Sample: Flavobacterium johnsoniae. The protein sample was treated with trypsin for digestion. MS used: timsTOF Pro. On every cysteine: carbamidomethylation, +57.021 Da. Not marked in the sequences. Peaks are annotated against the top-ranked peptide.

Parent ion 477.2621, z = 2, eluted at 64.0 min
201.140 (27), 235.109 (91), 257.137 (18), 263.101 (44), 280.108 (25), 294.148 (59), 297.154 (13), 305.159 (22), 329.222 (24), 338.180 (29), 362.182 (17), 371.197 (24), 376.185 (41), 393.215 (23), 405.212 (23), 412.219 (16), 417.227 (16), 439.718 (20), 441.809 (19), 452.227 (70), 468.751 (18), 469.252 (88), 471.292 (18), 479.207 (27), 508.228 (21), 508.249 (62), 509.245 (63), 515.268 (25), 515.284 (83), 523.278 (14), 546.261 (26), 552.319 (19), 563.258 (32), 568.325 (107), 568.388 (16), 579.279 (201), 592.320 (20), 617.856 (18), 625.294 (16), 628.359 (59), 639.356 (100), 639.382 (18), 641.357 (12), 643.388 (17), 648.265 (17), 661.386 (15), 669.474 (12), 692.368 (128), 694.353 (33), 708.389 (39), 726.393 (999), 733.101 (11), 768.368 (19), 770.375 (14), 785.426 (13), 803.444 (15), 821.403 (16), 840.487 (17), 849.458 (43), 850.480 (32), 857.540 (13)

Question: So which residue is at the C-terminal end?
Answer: Arginine, R.

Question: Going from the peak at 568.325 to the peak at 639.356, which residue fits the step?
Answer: The difference is 71.031, which corresponds to alanine (A), residue mass 71.037.

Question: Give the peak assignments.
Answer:
469.25 → y3
568.33 → y4
639.36 → y5
726.39 → y6
305.16 → y2-NH3
452.23 → y3-NH3
708.39 → y6-H2O
297.15 → b3-H2O
468.75 → prec-NH3++
405.21 → internal-SAVF

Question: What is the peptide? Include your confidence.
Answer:
1) NISAVFFR (0.98)
Apparently also in the isolation window: DFLADVM[Oxidation]K (2+), giving b2 263.10, y2 294.15, b3 376.19, y3 393.22, y5 579.28, y6 692.37